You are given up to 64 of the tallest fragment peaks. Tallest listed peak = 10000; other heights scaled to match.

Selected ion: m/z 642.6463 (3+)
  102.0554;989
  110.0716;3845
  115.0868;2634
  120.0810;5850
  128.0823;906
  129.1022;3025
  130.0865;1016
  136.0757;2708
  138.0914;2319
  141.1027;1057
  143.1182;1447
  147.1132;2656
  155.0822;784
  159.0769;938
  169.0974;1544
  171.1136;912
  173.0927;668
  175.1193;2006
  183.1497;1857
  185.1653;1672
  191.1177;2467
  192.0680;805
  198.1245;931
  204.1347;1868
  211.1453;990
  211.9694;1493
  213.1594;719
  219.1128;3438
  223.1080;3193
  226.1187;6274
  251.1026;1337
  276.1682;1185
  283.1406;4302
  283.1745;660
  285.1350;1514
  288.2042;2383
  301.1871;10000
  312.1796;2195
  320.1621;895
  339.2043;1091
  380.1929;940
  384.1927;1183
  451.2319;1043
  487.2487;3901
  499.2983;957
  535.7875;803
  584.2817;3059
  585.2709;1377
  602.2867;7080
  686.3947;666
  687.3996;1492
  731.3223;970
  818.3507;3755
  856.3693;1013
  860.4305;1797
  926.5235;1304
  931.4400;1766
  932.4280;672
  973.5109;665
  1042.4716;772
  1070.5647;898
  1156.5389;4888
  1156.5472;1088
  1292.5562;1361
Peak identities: 102.0554 imm(E), 120.0810 imm(F), 129.1022 y1-H2O, 130.0865 y1-NH3, 147.1132 y1, 191.1177 a2, 204.1347 y2, 219.1128 b2, 283.1406 internal PAN, 283.1745 y3-H2O, 301.1871 y3, 320.1621 b3, 339.2043 internal PQL, 380.1929 internal PANP, 451.2319 internal PANPA, 487.2487 y5, 584.2817 b6-H2O, 585.2709 b6-NH3, 602.2867 b6, 731.3223 y7, 818.3507 y8, 931.4400 y9, 1042.4716 y10-NH3, 1156.5472 y11
Call: FATPANPAPQLSEN(deam)GEPGK
Conf.: 0.98
Mods: deamidation on N14
Molecular formula: C84H128N22O30
Precursor mass error: +0.2 ppm
Protein match: GTPase Obg (obg, P20964)
Position in protein: 129-147
Observed mass: 1924.917 Da
Order not shown by the fragments: F1-A2, P4-N6, P7-A8, P9-Q10, E13-N14, G15-E16

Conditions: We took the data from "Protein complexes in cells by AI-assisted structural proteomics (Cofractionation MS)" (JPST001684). The sample material stems from Bacillus subtilis subsp. subtilis str. 168. Conditions of this sample: strain: 168. Proteins were cut into peptides with trypsin. The instrument used was Q Exactive.